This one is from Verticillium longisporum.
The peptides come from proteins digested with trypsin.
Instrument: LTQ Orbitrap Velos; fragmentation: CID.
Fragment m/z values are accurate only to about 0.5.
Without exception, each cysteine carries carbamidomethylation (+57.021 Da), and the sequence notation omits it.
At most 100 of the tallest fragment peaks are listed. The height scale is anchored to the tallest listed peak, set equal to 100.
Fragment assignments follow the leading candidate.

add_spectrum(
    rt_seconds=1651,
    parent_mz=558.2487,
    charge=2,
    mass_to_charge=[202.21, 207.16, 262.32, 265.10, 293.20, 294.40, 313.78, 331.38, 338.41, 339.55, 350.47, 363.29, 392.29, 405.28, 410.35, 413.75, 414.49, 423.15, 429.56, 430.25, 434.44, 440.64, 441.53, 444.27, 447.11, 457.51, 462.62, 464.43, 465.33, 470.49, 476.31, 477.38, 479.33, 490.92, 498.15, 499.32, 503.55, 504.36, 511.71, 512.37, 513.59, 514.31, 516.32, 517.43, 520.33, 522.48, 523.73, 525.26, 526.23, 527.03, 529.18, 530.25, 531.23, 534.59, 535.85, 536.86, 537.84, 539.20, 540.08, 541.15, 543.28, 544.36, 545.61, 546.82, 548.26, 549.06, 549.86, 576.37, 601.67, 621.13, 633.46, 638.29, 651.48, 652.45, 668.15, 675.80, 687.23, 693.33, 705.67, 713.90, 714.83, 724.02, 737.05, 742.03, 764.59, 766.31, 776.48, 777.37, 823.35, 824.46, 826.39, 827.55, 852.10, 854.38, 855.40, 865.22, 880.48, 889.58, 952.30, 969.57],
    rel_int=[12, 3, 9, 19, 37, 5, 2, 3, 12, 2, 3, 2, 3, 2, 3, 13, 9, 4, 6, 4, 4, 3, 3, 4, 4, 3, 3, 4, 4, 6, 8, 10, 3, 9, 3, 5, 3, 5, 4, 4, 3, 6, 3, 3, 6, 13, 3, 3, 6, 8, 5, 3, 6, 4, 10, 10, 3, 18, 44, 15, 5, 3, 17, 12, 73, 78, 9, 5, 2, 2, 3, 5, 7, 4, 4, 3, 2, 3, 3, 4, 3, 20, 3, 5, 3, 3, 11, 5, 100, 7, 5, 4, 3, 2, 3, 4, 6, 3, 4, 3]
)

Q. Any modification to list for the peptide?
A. Negative.

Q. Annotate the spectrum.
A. 265.10 is a2, 293.20 is b2, 423.15 is y3, 465.33 is b4, 504.36 is y4-H2O, 522.48 is y4, 549.06 is precursor-H2O++, 651.48 is y5, 693.33 is b6, 823.35 is y7, 824.46 is y7 iso1, 969.57 is b8

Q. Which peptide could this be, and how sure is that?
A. YEGDEVEFK [0.99]